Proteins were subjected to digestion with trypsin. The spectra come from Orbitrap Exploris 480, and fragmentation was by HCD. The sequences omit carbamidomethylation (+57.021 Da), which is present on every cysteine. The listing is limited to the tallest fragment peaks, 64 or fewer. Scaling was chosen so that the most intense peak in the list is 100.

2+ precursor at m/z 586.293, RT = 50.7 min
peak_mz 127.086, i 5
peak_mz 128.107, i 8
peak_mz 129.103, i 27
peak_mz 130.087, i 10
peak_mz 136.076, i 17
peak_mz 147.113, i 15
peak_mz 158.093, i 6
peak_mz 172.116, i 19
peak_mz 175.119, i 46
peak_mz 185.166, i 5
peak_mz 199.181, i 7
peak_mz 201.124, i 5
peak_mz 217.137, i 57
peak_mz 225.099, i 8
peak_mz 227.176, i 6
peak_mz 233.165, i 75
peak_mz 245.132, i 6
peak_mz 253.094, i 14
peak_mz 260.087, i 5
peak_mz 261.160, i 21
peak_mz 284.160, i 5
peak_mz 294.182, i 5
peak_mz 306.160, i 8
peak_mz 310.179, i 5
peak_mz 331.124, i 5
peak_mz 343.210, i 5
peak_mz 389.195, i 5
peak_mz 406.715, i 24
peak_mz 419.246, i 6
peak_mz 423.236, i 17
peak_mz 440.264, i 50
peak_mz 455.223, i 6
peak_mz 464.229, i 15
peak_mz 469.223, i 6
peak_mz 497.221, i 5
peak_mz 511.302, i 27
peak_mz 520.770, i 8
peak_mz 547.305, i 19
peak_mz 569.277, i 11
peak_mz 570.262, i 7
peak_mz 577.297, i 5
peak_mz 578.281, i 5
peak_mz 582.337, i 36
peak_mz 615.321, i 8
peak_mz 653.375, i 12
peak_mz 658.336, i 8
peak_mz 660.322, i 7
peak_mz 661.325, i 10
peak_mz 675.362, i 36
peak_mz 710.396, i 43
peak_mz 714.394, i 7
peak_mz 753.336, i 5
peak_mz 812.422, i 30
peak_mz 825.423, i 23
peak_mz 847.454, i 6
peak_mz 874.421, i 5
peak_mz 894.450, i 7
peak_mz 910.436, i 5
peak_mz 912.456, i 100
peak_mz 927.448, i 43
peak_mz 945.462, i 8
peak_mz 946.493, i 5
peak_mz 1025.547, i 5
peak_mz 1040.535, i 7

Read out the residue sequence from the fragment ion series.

The precursor has m/z 586.293 and charge 2+, which gives a neutral mass of 1170.571 Da.

Series: y; read from: C-terminus; start: water plus a proton (19.018):
y1 175.119: +156.101 = R
y2 306.160: +131.041 = M
y3 419.246: +113.086 = L/I
y4 547.305: +128.059 = Q
y5 675.362: +128.057 = Q
y6 812.422: +137.060 = H
y7 927.448: +115.026 = D
y8 1040.535: +113.087 = L/I
From the last y ion up to MH+: 131.04 = M

Starting from a proton (1.007), the b series reads from the N-terminus:
b2 245.132: +244.125 = a gap that may be F + P, or L/I + M (this step gives no order)
b4 497.221: +252.089 = a gap that may be D + H (this step gives no order)
b6 753.336: +256.115 = a gap consistent with Q + Q
Gap between the last b ion and the whole peptide (MH+, less water): 400.23 = a gap that this step does not resolve

The spectrum is assigned to MIDHQQLMR, calculated mass 1170.564 Da. The ladders do not distinguish L from I.

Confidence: 99%
Annotation: 175.12 y1 | 306.16 y2 | 419.25 y3 | 547.31 y4 | 675.36 y5 | 812.42 y6 | 406.72 y6++ | 927.45 y7 | 464.23 y7++ | 1040.54 y8 | 520.77 y8++ | 245.13 b2 | 497.22 b4 | 753.34 b6 | 158.09 y1-NH3 | 658.34 y5-NH3 | 455.22 y7-H2O++ | 217.14 a2 | 469.22 a4